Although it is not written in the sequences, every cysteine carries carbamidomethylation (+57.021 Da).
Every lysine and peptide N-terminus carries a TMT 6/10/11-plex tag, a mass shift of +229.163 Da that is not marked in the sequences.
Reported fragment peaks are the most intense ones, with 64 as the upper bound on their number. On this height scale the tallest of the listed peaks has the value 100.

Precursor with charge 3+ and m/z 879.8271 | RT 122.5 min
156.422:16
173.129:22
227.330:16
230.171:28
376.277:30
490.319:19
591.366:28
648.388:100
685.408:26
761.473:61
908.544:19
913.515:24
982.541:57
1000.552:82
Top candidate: VIENLDSLSSLESLFLGTNK (probable, 90%)
Formula: C112[13C]8H199N25[15N]2O38 | Theoretical neutral mass: 2636.4678 Da | Precursor error: -3.2 ppm | Share of listed intensity explained: 90% | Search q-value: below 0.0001 | From protein: Protein phosphatase 1 regulatory subunit 7 (ppp1r7, Q32PL1) | Location: 185-204 | Measured neutral mass: 2636.459 Da | Stretches of unproven order: V1-N4, L5-D6, L8-L14
Fragment matches:
cleaved tag: 230.17
y1: 376.28
y2: 490.32
y3: 591.37
y4: 648.39
b4: 685.41
y5: 761.47
y6: 908.54
b6: 913.52
b7-H2O: 982.54
b7: 1000.55

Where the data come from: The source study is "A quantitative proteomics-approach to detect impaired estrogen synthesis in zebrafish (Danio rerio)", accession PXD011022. Sample organism: Danio rerio. Sample conditions: material: testis; time: 21 days exposure. The protein sample was treated with trypsin for digestion. Instrument used: Q Exactive.